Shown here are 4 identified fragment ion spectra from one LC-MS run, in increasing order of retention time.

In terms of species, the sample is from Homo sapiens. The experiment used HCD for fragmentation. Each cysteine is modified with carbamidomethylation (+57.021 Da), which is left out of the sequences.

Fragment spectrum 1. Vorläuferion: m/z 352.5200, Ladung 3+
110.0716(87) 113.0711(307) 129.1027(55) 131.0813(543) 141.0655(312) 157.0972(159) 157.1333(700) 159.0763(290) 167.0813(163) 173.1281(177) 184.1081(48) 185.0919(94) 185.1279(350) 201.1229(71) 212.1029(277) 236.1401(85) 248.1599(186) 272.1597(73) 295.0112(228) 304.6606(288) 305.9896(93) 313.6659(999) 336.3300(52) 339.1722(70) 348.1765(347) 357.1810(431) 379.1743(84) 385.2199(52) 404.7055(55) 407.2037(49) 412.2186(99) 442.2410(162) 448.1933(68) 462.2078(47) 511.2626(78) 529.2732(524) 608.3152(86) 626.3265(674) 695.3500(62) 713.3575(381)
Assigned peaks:
248.1599 y2 +TK
385.2199 y3 +H
442.2410 y4 +G
529.2732 y5 +S
626.3265 y6 +P
313.6659 y6^2
713.3575 y7 +S
357.1810 y7^2
159.0763 b2 +GT
404.7055 b9^2
129.1027 y1-18
184.1081 y3-18^2
511.2626 y5-18
608.3152 y6-18
304.6606 y6-18^2
695.3500 y7-18
348.1765 y7-18^2
141.0655 b2-18
212.1029 b3-18
412.2186 b5-18
131.0813 a2
157.0972 SP-28 internal
157.1333 AL-28 internal
167.0813 SP-18 internal
173.1281 LS-28 internal
185.0919 SP internal
185.1279 AL internal
201.1229 LS internal
272.1597 ALS internal
379.1743 PSGH internal
110.0716 imm H
Proposed peptide: GTALSPSGHTK - confident
Cleavages seen: 7 of 10 | Measured neutral mass: 1054.538 Da | Residues the ladder does not order: G1-T2, A3-L4, T10-K11

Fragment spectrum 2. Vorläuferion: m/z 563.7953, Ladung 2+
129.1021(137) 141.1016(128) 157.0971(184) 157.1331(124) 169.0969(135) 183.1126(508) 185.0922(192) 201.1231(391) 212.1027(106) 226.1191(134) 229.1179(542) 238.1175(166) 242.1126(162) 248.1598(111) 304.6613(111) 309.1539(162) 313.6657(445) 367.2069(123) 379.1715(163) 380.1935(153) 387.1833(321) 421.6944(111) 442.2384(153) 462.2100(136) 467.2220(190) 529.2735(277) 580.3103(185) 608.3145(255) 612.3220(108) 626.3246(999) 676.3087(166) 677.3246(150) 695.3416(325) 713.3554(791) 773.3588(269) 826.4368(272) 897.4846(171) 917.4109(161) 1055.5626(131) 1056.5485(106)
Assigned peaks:
248.1598 y2 +TK
442.2384 y4 +GH
529.2735 y5 +S
626.3246 y6 +P
313.6657 y6^2
713.3554 y7 +S
826.4368 y8 +L
897.4846 y9 +A
1055.5626 y11 +GT
129.1021 y1-18
367.2069 y3-18
608.3145 y6-18
304.6613 y6-18^2
695.3416 y7-18
212.1027 b3-18
580.3103 b7-18
157.0971 SP-28 internal
183.1126 LS-18 internal
185.0922 SP internal
201.1231 LS internal
242.1126 PSG internal
379.1715 PSGH internal
Proposed peptide: AGTALSPSGHTK - confident
Cleavages seen: 8 of 11 | Measured neutral mass: 1125.576 Da | Residues the ladder does not order: G2-T3, G9-H10, T11-K12

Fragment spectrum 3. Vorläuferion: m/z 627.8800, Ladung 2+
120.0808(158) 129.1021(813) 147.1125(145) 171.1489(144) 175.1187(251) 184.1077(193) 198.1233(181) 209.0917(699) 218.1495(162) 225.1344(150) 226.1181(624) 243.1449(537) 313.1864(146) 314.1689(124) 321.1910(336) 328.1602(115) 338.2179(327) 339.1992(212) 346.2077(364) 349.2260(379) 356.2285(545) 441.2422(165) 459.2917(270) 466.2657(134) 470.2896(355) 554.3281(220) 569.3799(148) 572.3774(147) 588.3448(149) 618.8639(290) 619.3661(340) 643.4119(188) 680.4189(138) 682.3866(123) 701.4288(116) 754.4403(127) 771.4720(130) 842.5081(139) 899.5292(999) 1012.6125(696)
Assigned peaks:
147.1125 y1 +K
218.1495 y2 +A
346.2077 y4 +GA
459.2917 y5 +L
572.3774 y6 +L
643.4119 y7 +A
771.4720 y8 +Q
842.5081 y9 +A
899.5292 y10 +G
1012.6125 y11 +L
682.3866 b7
129.1021 y1-18
754.4403 y8-17
466.2657 b5-17
618.8639 parent-17^2
313.1864 QAL internal
328.1602 GAQA internal
619.3661 parent-17^2 iso1
Proposed peptide: IQLGAQALLGAAK isolated at M+1 - probable
Cleavages seen: 10 of 12 | Measured neutral mass: 1253.745 Da (M+1 peak) | Residues the ladder does not order: I1-Q2, G10-A11

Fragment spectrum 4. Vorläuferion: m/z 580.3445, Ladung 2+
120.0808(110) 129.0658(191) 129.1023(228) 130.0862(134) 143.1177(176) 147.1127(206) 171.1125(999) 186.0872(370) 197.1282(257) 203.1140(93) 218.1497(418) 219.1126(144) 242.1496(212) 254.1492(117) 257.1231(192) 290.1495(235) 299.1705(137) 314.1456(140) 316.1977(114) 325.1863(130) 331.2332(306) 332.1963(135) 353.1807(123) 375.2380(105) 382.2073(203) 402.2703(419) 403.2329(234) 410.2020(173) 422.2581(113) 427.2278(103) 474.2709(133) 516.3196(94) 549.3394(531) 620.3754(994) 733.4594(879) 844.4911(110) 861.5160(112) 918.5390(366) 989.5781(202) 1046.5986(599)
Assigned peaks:
147.1127 y1 +K
218.1497 y2 +A
331.2332 y3 +L
402.2703 y4 +A
549.3394 y5 +F
620.3754 y6 +A
733.4594 y7 +L
861.5160 y8 +Q
918.5390 y9 +G
989.5781 y10 +A
1046.5986 y11 +G
171.1125 b2 +IG
242.1496 b3 +A
299.1705 b4 +G
427.2278 b5 +Q
129.1023 y1-18
130.0862 y1-17
844.4911 y8-17
410.2020 b5-17
143.1177 a2
129.0658 GA internal
186.0872 GQ internal
219.1126 AF internal
257.1231 AGQ internal
290.1495 AFA internal
314.1456 GAGQ internal
332.1963 LAF internal
403.2329 LAFA internal
120.0808 imm F
Proposed peptide: IGAGQLAFALAK - confident
Cleavages seen: 11 of 11 | Measured neutral mass: 1158.674 Da | Residues the ladder does not order: none